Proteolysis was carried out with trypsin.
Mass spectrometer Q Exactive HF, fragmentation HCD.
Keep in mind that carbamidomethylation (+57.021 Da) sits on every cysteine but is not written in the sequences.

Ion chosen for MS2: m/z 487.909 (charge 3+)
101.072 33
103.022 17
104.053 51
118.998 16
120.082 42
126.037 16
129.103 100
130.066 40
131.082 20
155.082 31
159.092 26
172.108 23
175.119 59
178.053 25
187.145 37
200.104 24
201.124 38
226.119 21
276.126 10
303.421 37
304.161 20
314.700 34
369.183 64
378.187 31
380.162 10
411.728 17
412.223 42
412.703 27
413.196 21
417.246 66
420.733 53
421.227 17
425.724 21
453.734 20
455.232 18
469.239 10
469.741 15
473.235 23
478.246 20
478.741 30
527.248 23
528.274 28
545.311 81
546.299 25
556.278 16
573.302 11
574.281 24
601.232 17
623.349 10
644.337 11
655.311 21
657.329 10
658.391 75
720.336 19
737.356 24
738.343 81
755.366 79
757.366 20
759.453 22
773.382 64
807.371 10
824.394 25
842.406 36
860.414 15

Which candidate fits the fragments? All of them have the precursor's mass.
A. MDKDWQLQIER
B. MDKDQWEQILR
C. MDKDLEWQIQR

A, that is, MDKDWQLQIER. Ion matches (b and y): 5 for A, 2 for B and 1 for C.

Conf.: 0.99
Annotation:
101.072 immonium Q
104.053 immonium M
159.092 immonium W
175.119 y1+
304.161 y2+
417.246 y3+
528.274 y4-NH3+
545.311 y4+
657.329 y10-NH3++
658.391 y5+